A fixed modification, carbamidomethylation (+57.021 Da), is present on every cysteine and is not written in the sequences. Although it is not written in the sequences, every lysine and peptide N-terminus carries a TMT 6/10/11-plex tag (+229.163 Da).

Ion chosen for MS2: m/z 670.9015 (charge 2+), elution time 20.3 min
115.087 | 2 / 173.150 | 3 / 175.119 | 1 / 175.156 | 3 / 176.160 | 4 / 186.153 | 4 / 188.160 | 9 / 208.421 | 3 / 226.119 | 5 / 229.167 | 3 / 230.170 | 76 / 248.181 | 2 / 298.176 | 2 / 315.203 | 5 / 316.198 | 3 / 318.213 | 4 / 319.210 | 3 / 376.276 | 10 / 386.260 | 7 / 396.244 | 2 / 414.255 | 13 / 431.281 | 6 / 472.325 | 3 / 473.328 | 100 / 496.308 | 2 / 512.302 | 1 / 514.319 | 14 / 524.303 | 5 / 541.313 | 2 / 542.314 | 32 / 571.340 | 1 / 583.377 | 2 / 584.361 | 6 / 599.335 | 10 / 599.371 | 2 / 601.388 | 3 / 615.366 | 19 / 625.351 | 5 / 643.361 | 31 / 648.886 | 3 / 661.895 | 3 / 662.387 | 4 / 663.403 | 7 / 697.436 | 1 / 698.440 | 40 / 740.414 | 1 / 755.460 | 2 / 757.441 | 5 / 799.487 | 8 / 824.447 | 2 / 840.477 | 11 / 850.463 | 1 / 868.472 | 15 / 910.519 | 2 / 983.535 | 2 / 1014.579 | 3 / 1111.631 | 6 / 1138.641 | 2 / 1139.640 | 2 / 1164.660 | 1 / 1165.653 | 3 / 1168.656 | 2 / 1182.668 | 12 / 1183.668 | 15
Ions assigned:
m/z 376.28: y1
m/z 473.33: y2
m/z 601.39: y3
m/z 698.44: y4
m/z 799.49: y5
m/z 1014.58: y7
m/z 414.26: b2
m/z 542.31: b3
m/z 643.36: b4
m/z 740.41: b5
m/z 868.47: b6
m/z 583.38: y3-H2O
m/z 584.36: y3-NH3
m/z 910.52: y6-NH3
m/z 396.24: b2-H2O
m/z 524.30: b3-H2O
m/z 625.35: b4-H2O
m/z 850.46: b6-H2O
m/z 386.26: a2
m/z 514.32: a3
m/z 615.37: a4
m/z 840.48: a6
m/z 661.90: precursor-H2O++
m/z 662.39: precursor-NH3++
m/z 226.12: internal PQ
m/z 230.17: whole tag
Top hit: PSQTPQPK
Chance of being right: 99%
Close rivals: nothing close
PTMs: only the fixed ones
Formula: C54[13C]8H103N13[15N]2O17
Calculated monoisotopic mass: 1339.7865 Da
Error: +1.4 ppm
Intensity explained: 74%
Bond coverage: 7 of 7
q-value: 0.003
Protein match: Receptor expression-enhancing protein 6 (REEP6, Q96HR9)
Position in protein: 202-209
Taxon: Homo sapiens
Neutral mass: 1339.788 Da
Residues the ladder does not order: none

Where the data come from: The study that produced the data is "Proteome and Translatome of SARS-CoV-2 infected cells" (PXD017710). Source species: Homo sapiens. Proteins were cut into peptides with trypsin. The instrument was Q Exactive HF, and the fragmentation method was HCD.